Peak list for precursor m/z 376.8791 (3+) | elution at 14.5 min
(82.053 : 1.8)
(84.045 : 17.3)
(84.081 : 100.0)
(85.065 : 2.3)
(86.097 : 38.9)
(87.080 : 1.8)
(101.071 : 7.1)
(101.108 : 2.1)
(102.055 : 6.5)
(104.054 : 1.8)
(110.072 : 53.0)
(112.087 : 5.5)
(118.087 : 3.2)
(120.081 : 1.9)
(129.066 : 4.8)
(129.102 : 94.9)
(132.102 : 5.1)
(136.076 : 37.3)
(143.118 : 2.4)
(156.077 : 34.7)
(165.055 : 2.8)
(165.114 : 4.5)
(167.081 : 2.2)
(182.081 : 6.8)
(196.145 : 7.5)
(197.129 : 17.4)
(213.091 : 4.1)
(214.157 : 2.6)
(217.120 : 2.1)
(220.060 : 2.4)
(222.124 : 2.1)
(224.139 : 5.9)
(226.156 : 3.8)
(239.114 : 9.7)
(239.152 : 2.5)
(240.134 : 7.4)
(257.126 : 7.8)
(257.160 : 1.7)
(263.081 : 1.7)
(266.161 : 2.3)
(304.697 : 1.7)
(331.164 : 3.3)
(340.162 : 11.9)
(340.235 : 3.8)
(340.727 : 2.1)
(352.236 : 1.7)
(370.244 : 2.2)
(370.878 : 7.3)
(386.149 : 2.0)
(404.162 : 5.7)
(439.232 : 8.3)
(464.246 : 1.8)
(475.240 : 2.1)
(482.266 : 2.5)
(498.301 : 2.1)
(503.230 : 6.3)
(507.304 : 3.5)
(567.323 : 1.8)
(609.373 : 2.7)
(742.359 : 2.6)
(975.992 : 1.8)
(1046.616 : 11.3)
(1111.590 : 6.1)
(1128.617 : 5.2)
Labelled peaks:
156.077 → y1 +H
257.126 → y2 +T
129.066 → y2^2+
404.162 → y3 +M(ox)
503.230 → y4 +V
370.244 → b3 +QLK
498.301 → b4 +Q
239.114 → y2-H2O
340.162 → y3-CH4SO
386.149 → y3-H2O
439.232 → y4-CH4SO
567.323 → y5-CH4SO
742.359 → y6-NH3
224.139 → b2-H2O
352.236 → b3-H2O
609.373 → b5-NH3
304.697 → b5-H2O^2+
101.071 → a1
214.157 → a2
370.878 → prec-H2O^3+
1128.617 → prec
84.045 → immonium Q-NH3
84.081 → immonium K-NH3
86.097 → immonium L/I
101.108 → immonium K
104.054 → immonium M
110.072 → immonium H
Candidates:
1. QLKQKVM(ox)TH (prob. 98%)
Modified residues: oxidation on M7 | Chemical formula: C48H85N15O14S | Share of listed intensity explained: 56% | Bonds covered: 6 of 8 | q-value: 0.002 | Source protein: Transcription factor JunB (JUNB, P17275) | Taxon: Homo sapiens | Observed mass: 1127.615 Da | Order not shown by the fragments: Q1-K3

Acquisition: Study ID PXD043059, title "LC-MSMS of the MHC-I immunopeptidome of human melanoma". Sample: Homo sapiens. Data were acquired on peptides that had not been treated with a protease. Instrument of acquisition: orbitrap.